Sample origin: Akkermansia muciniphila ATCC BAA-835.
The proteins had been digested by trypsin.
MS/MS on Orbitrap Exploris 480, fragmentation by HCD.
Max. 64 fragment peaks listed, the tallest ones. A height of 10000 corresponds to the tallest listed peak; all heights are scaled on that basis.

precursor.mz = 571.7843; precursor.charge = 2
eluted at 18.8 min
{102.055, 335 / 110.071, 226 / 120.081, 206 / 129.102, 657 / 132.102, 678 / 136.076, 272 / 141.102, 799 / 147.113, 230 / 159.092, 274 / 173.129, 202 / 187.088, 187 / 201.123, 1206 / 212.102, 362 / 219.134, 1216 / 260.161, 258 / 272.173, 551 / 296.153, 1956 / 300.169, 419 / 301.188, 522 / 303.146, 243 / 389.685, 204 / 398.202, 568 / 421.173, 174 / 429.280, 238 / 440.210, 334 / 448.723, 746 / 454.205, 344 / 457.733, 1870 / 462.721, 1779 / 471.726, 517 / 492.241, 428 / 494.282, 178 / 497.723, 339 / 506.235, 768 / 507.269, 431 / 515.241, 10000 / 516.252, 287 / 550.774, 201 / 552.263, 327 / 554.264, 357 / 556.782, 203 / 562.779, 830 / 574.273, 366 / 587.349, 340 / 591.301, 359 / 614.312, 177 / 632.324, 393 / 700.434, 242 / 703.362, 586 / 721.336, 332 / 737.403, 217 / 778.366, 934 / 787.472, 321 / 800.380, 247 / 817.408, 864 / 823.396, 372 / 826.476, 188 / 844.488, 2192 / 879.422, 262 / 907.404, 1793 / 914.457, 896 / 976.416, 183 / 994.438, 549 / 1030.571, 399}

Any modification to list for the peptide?
Nope.

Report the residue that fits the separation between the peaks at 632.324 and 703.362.
Difference 71.038, in line with alanine (A) (residue mass 71.037).

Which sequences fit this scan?
DIPNAGDEALK (fairly high); alternatively YRRDFGESL (very low)
Different peptides fit this precursor.

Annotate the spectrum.
102.055 imm E; 129.102 y1-18; 147.113 y1; 201.123 a2; 440.210 b4; 448.723 y9-18^2; 457.733 y9^2; 562.779 p-18^2; 614.312 y6-18; 632.324 y6; 703.362 y7; 800.380 y8-17; 817.408 y8; 914.457 y9
Probable second peptide in the scan: IWGSLSAKPGK [z=2] - 300.169 b2; 301.188 y3; 429.280 y4; 587.349 y6; 700.434 y7; 787.472 y8; 844.488 y9; 1030.571 y10